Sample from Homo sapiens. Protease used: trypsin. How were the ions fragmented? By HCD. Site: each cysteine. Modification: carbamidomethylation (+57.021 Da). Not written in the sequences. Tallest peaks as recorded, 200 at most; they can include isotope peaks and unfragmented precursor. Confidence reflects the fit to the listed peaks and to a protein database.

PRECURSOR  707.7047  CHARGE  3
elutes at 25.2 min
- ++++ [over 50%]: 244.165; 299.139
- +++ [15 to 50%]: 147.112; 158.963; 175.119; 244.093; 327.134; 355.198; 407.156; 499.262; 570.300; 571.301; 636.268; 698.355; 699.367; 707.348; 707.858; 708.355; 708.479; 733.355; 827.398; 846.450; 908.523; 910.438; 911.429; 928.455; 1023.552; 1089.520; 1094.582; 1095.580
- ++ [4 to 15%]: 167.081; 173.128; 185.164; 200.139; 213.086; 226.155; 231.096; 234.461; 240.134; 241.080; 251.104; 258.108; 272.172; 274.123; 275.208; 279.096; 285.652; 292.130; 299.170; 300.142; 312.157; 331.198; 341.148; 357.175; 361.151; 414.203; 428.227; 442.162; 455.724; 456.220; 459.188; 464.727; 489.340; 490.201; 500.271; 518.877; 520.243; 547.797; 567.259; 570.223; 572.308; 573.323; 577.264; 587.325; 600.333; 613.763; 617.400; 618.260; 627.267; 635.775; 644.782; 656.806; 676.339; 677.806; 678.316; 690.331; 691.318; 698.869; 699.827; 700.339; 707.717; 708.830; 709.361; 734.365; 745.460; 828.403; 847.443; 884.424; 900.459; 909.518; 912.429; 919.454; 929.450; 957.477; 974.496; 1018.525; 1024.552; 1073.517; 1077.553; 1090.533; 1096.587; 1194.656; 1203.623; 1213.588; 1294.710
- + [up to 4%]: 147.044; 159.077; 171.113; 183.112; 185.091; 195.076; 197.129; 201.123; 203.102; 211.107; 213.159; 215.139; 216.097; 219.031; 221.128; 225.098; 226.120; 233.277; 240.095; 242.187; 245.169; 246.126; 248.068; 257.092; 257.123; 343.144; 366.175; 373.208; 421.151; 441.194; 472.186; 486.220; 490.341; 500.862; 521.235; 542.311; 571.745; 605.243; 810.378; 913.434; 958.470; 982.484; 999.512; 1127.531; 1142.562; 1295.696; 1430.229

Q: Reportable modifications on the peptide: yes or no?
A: Yes, carbamylation on the N-terminus.

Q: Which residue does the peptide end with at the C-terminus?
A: Lysine (K)

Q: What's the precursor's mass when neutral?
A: 2120.092 Da, which is the difference m/z − 1.00728 multiplied by 3.

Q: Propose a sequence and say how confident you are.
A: [Carbamyl]-RVEAAQETVADYQQTIKK
Assignment confidence: 99%

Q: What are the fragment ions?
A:
| m/z | ion |
|---|---|
| 147.112 | y1 |
| 275.208 | y2 |
| 285.652 | b5++ |
| 407.156 | internal-DYQ |
| 414.203 | b7++ |
| 428.227 | b3 |
| 455.724 | b8-H2O++ |
| 456.220 | b8-NH3++ |
| 464.727 | b8++ |
| 489.340 | y4 |
| 490.341 | y4 iso1 |
| 499.262 | b4 |
| 521.235 | internal-YQQT |
| 547.797 | y9++ |
| 570.300 | b5 |
| 571.301 | b5 iso1 |
| 572.308 | b5 iso2 |
| 617.400 | y5 |
| 698.355 | b6 |
| 745.460 | y6 |
| 810.378 | b7-NH3 |
| 827.398 | b7 |
| 828.403 | b7 iso1 |
| 847.443 | y15++ |
| 900.459 | a8 |
| 908.523 | y7 |
| 909.518 | y7 iso1 |
| 910.438 | b8-H2O |
| 911.429 | b8-NH3 |
| 912.429 | b8-NH3 iso1 |
| 913.434 | b8-NH3 iso2 |
| 928.455 | b8 |
| 929.450 | b8 iso1 |
| 1023.552 | y8 |
| 1024.552 | y8 iso1 |
| 1077.553 | y9-NH3 |
| 1094.582 | y9 |
| 1095.580 | y9 iso1 |
| 1096.587 | y9 iso2 |
| 1213.588 | b11 |
| 1294.710 | y11 |

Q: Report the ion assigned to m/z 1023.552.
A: m/z: 1023.552 | Ion: y8 | Description: the last 8 residues (DYQQTIKK), charge 1+

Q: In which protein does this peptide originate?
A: Dynactin subunit 1 (DCTN1, Q14203), residues 502 to 519.